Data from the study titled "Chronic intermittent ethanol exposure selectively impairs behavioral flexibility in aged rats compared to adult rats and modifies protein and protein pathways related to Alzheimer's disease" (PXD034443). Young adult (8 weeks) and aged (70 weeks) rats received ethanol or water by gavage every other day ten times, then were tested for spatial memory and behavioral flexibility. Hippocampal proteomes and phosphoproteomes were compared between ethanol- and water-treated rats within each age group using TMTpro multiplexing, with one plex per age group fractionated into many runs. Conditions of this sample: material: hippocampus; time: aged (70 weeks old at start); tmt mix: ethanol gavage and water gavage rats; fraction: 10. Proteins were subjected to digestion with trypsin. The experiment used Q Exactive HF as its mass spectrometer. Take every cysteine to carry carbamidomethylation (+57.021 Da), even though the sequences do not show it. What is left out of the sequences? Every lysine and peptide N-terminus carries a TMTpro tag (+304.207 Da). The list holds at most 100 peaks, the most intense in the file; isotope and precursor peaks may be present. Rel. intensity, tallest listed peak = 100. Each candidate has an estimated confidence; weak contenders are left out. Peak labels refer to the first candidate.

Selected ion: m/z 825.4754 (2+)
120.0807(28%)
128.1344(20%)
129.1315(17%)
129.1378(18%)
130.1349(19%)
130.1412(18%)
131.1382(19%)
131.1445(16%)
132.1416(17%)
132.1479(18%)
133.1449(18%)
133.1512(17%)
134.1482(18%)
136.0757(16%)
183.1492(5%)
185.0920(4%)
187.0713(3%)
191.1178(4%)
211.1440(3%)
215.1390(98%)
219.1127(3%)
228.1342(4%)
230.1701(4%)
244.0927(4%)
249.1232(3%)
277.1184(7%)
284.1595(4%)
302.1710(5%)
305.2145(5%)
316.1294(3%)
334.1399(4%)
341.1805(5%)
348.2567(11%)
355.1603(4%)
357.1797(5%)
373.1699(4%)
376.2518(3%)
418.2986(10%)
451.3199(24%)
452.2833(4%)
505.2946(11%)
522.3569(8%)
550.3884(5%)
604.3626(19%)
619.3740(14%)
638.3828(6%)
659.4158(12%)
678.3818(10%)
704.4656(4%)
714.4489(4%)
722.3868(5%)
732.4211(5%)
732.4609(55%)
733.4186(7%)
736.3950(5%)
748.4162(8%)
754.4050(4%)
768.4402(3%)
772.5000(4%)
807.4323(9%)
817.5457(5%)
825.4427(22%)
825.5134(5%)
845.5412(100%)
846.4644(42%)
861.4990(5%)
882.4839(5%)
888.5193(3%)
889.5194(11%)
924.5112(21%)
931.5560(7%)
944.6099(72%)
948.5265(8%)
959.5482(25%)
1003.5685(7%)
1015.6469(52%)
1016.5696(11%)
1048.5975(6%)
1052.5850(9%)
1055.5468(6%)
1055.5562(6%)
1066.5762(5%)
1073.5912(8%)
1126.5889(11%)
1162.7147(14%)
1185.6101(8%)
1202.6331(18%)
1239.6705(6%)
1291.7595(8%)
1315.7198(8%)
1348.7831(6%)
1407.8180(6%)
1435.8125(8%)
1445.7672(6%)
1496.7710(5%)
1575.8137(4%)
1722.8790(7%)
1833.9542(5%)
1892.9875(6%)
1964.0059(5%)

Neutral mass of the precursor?
The expression (m/z − 1.00728) × 2 evaluates to 1648.936 Da.

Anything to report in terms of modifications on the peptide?
No, none.

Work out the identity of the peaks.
{"120.0807": "imm(F)", "128.1344": "tag reporter", "129.1315": "tag reporter", "129.1378": "tag reporter", "130.1349": "tag reporter", "130.1412": "tag reporter", "131.1382": "tag reporter", "131.1445": "tag reporter", "132.1416": "tag reporter", "132.1479": "tag reporter", "133.1449": "tag reporter", "133.1512": "tag reporter", "134.1482": "tag reporter", "185.0920": "internal SP", "187.0713": "internal EG", "191.1178": "internal AF-CO", "215.1390": "y2", "219.1127": "internal AF", "249.1232": "internal FE-CO", "277.1184": "internal FE", "284.1595": "y3-H2O", "302.1710": "y3", "305.2145": "tag ion", "316.1294": "internal FEG-H2O", "334.1399": "internal FEG", "341.1805": "y4-H2O", "418.2986": "b1", "619.3740": "b4", "704.4656": "a5", "714.4489": "b5-H2O", "732.4609": "b5", "817.5457": "a6", "845.5412": "b6", "944.6099": "b7", "1015.6469": "b8", "1162.7147": "b9", "1291.7595": "b10", "1348.7831": "b11", "1407.8180": "a12", "1435.8125": "b12"}

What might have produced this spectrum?
LGGSLIVAFEGSPV (confident)

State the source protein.
Destrin (Dstn, Q7M0E3), residues 152 to 165 (shared; other genes: 1).

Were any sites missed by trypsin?
Missed sites: 0.

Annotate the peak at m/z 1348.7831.
m/z 1348.7831: b11, the first 11 residues (LGGSLIVAFEG), charge 1+.

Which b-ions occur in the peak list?
b1, b4, b5, b6, b7, b8, b9, b10, b11 and b12.